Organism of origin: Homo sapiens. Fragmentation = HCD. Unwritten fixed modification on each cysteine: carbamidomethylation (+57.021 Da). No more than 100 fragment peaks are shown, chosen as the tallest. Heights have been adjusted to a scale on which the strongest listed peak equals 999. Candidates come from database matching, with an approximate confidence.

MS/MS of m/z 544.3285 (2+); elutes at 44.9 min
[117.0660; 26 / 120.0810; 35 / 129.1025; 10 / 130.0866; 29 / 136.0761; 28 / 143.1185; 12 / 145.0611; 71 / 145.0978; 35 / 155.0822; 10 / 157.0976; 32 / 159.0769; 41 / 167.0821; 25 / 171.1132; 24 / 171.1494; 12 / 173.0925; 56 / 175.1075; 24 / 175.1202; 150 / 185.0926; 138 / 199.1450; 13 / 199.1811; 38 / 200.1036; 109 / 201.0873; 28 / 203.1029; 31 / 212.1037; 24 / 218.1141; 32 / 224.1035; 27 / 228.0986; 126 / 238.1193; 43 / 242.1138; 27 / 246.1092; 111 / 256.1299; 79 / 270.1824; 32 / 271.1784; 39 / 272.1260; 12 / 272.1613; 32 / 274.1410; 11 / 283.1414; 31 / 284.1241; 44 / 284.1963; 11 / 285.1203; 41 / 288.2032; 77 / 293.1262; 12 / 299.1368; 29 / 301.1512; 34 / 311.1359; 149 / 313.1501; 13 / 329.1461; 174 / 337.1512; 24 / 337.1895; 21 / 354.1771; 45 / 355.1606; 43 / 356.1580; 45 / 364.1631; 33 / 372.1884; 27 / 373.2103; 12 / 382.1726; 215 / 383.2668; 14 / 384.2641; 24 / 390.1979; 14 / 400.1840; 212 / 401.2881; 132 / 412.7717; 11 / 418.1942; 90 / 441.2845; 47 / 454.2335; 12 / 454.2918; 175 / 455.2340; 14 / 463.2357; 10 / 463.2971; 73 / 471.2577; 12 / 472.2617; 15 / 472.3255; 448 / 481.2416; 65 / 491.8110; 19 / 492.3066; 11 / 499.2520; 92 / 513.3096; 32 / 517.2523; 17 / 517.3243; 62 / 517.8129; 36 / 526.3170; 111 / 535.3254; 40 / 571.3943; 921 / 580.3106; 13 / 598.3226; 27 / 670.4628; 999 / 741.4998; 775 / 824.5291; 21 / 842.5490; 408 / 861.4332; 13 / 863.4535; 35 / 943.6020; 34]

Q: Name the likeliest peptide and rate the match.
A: SGTTAVVALIR, probability 99%

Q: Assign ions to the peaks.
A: a2 117.0660; internal-AV-CO 143.1185; b2 145.0611; internal-TA-CO 145.0978; internal-TA-H2O 155.0822; internal-GT 159.0769; internal-AV 171.1132; internal-VV-CO 171.1494; internal-TA 173.0925; internal-TT-CO 175.1075; y1 175.1202; internal-TT-H2O 185.0926; internal-VV 199.1450; internal-TT 203.1029; a3 218.1141; b3-H2O 228.0986; b3 246.1092; internal-TTA-H2O 256.1299; internal-AVV 270.1824; y2-NH3 271.1784; internal-TAV 272.1613; internal-TTA 274.1410; internal-VAL 284.1963; y2 288.2032; b4-H2O 329.1461; internal-TTAV 373.2103; internal-VVAL 383.2668; y3-NH3 384.2641; a5 390.1979; b5-H2O 400.1840; y3 401.2881; y8-H2O²⁺ 412.7717; b5 418.1942; y9-H2O²⁺ 463.2971; y4 472.3255; y10-H2O²⁺ 491.8110; b6-H2O 499.2520; p-H2O²⁺ 535.3254; y5 571.3943; b7-H2O 598.3226; y6 670.4628; y7 741.4998; y8 842.5490; y9 943.6020

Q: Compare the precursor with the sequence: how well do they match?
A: The calculated m/z equals 544.3271; accordingly, the error equals +2.5 ppm.

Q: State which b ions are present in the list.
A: b2, b3 and b5.